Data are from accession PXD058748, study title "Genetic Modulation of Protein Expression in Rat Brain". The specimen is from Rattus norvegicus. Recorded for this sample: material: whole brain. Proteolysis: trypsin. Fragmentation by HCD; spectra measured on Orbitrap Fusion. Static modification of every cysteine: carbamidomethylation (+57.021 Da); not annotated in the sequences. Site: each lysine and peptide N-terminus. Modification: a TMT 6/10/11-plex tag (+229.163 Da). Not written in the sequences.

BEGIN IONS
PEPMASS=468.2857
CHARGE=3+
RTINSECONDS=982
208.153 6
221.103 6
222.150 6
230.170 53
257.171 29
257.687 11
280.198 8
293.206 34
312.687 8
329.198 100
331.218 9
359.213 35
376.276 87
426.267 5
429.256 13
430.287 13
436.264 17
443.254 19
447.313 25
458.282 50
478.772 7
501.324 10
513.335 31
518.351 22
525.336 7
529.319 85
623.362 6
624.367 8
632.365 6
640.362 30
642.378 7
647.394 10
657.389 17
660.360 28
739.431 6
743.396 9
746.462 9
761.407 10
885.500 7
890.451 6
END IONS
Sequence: RGVDVEAAK (99%)
Modified residues: only the fixed ones; Formula: C55[13C]8H109N15[15N]2O18; Mass error: +0.5 ppm; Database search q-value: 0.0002; Species: Rattus norvegicus; Observed mass: 1401.835 Da; Stretches of unproven order: R1-G2, V3-D4
Annotated peaks:
| m/z | ion |
|---|---|
| 329.198 | b4^2+ |
| 376.276 | y1 |
| 230.170 | tag ion |
| 640.362 | b4-NH3 |
| 447.313 | y2 |
| 518.351 | y3 |
| 443.254 | b6^2+ |
| 657.389 | b4 |
| 430.287 | y2-NH3 |
| 647.394 | y4 |
| 501.324 | y3-NH3 |
| 746.462 | y5 |
| 885.500 | b6 |
| 525.336 | b3-NH3 |
| 478.772 | b7^2+ |
| 739.431 | b5-NH3 |
| 222.150 | b2^2+ |
| 426.267 | b2-NH3 |
Likely also present: EVAMTEHK (3+), giving b2 458.282, y2 513.335, b3 529.319, y3 642.378, b4 660.360, b5 761.407, b6 890.451